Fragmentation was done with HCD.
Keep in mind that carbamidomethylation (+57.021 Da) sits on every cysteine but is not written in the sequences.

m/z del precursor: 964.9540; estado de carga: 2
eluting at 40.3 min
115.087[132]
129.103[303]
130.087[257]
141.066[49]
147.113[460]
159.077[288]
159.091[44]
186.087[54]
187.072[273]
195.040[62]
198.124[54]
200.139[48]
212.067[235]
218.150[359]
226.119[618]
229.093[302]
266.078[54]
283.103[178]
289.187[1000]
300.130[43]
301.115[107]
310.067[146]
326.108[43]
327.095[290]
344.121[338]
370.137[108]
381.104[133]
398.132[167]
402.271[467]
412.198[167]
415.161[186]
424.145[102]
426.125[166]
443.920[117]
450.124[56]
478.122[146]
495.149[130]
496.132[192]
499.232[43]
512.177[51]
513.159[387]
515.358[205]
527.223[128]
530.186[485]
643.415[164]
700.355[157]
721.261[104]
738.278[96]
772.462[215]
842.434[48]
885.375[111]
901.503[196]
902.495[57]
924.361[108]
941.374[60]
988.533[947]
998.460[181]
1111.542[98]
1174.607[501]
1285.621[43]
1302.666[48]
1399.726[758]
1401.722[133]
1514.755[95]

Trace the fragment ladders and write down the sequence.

The precursor ion at m/z 964.9540 carries charge 2+, so its neutral mass is 1927.893 Da.

We read the y series from the C-terminus, starting from water plus a proton (19.018):
y1 147.113: +128.095 = K
y2 218.150: +71.037 = A
y3 289.187: +71.037 = A
y4 402.271: +113.084 = L/I
y5 515.358: +113.087 = L/I
y6 643.415: +128.057 = Q
y7 772.462: +129.047 = E
y8 901.503: +129.041 = E
y9 988.533: +87.030 = S
y10 1174.607: +186.074 = W
y11 1302.666: +128.059 = Q
y12 1399.726: +97.060 = P
y13 1514.755: +115.029 = D
Step from the last y ion to MH+: 414.15 = an unread stretch

b series from the N-terminal end, starting value H+ (1.007):
b ion 187.072: +186.065 = possibly W, or A + D, or E + G (order not shown)
b ion 301.115: +114.043 = N
b ion 415.161: +114.046 = N
b ion 530.186: +115.025 = D
b ion 941.374: +411.188 = an unread stretch

These singly charged ions give only part of the sequence: <186.065>NNDPQWSEEQLLAAK. L is written for L/I.

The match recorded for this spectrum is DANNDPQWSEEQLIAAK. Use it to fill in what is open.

- DA: calculated 186.064, observed 186.065
The peptide's calculated mass is 1927.891 Da.

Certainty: confident
Fragment annotation: y1-H2O at 129.103, y1-NH3 at 130.087, y1 at 147.113, a2 at 159.077, W immonium at 159.091, internal AN at 186.087, b2 at 187.072, internal PQ-CO at 198.124, y2-H2O at 200.139, y2 at 218.150, internal PQ at 226.119, internal NN at 229.093, b3-H2O at 283.103, y3 at 289.187, internal ANN at 300.130, b3 at 301.115, internal NND at 344.121, b4-NH3 at 398.132, y4 at 402.271, internal PQW at 412.198, b4 at 415.161, internal PQWS at 499.232, b5-H2O at 512.177, b5-NH3 at 513.159, y5 at 515.358, internal DPQW at 527.223, b5 at 530.186, y6 at 643.415, b7-NH3 at 738.278, y7 at 772.462, y8 at 901.503, b8-NH3 at 924.361, b8 at 941.374, y9 at 988.533, y10 at 1174.607, y11 at 1302.666, y12 at 1399.726, y13 at 1514.755